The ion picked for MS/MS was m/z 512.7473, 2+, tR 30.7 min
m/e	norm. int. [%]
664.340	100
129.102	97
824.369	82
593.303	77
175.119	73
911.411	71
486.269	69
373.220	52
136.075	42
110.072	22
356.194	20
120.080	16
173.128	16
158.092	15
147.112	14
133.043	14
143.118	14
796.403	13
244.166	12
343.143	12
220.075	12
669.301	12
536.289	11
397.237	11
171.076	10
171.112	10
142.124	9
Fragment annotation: 175.12 (y1 +R), 373.22 (y3 +PT), 536.29 (y4 +Y), 593.30 (y5 +G), 664.34 (y6 +A), 824.37 (y7 +C[+57.0215]), 911.41 (y8 +S), 158.09 (y1-NH3), 356.19 (y3-NH3), 343.14 (b3-H2O), 173.13 (a2), 133.04 (immonium C(cam)), 136.08 (immonium Y)
Assignment: ISC[+57.0215]AGYPTR
Confidence: secure, 99%
PTMs: carbamidomethylation on C3 | Elemental formula: C43H69N13O14S | Error: -0.7 ppm | Backbone bonds with an ion: 7 of 8 | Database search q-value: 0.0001 | Measured neutral mass: 1023.480 Da

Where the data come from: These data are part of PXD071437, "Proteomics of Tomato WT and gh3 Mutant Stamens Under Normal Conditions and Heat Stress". The biological material was derived from Solanum lycopersicum. Conditions of this sample: strain: Micro-Tom; material: stamens from 10 mm floral buds. Digestion enzyme: trypsin. The instrument used was Q Exactive.